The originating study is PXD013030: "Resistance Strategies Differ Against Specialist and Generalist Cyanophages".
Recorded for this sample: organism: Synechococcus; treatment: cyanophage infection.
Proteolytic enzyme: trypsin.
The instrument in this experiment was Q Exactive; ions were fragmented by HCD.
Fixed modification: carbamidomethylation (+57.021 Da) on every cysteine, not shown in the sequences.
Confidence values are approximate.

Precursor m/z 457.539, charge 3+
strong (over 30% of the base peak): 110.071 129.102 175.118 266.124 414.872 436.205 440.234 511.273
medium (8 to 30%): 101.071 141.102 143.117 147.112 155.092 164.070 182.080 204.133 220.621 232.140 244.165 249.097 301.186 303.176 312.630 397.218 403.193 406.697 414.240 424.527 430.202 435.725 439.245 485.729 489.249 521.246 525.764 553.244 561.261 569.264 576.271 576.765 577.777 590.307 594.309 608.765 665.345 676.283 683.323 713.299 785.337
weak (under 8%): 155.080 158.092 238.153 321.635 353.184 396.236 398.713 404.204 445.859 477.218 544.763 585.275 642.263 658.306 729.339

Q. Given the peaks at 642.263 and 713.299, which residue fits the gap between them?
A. The gap is 71.036, which matches alanine (A), residue mass 71.037.

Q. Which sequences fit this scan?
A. HQAGTM(ox)AM(ox)AHAGR
Probability: 99%

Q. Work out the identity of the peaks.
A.
101.071: immonium Q
110.071: immonium H
158.092: y1-NH3+
175.118: y1+
220.621: y4++
232.140: y2+
249.097: b2-NH3+
266.124: b2+
303.176: y3+
312.630: b6-H2O++
321.635: b6++
436.205: parent-CH4SO+++
440.234: y4+
477.218: b5-H2O+
511.273: y5+
521.246: y11-CH4SO++
553.244: y11++
594.309: y6-CH4SO+
608.765: y12-NH3++
642.263: b6+
658.306: y6+
665.345: y7-CH4SO+
713.299: b7+
729.339: y7+

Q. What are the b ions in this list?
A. b2, b6 and b7.

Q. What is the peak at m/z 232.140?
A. Ion y2+ is the peak at m/z 232.140: the last 2 residues (GR), charge 1+.

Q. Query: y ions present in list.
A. y1, y2, y3, y4, y5, y6, y7 and y11.

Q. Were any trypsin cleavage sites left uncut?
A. None were missed.